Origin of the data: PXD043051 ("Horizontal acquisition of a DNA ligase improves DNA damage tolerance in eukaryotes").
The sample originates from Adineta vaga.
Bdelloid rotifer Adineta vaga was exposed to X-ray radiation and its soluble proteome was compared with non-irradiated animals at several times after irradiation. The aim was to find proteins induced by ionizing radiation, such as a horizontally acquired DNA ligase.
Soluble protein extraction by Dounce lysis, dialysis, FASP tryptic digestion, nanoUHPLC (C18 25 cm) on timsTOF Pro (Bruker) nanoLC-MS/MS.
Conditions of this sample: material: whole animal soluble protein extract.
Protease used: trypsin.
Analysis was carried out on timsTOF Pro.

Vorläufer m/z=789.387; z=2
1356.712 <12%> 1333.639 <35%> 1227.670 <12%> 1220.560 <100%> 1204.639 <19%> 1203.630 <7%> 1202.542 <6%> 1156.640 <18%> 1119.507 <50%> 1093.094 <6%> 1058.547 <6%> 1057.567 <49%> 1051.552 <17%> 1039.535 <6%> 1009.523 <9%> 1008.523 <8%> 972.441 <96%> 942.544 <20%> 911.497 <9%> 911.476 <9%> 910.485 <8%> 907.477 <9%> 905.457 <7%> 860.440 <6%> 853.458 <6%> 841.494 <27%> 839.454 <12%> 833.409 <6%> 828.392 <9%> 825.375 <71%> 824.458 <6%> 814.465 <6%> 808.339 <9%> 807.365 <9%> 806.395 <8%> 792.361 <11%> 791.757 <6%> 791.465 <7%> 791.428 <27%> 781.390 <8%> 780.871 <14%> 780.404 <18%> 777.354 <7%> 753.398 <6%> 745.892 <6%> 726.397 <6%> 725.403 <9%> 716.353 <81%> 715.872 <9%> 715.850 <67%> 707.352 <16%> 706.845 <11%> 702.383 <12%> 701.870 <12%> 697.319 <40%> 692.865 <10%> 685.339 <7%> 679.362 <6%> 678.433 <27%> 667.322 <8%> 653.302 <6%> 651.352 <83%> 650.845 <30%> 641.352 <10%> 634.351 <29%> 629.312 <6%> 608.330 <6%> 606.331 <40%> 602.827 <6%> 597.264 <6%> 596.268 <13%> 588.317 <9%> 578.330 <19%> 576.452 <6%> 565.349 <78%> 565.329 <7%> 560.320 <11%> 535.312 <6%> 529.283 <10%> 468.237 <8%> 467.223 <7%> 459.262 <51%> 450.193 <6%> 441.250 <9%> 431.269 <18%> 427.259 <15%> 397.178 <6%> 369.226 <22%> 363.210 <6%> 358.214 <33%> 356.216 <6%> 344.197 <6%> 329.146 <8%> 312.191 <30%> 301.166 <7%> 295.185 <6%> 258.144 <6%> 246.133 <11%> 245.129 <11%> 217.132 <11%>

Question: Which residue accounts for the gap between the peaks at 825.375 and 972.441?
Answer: The residue matching the gap of 147.066 is phenylalanine (F), residue mass 147.068.

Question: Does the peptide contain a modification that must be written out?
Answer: The answer is no.

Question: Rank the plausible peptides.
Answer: FPITFFQTEYER [0.99]

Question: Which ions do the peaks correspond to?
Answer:
a2 217.132
b2 245.129
int(PIT) 312.191
b3 358.214
a4 431.269
b4-H2O 441.250
y3-NH3 450.193
b4 459.262
y3 467.223
b5-H2O 588.317
y4 596.268
b5 606.331
y10^2 667.322
y5 697.319
y11-H2O^2 706.845
y11-NH3^2 707.352
y11^2 715.850
y11^2 iso1 716.353
a6 725.403
b6 753.398
parent-NH3^2 780.871
y6-H2O 807.365
y6-NH3 808.339
y6 825.375
y7 972.441
y8 1119.507
y9-H2O 1202.542
y9 1220.560
y10 1333.639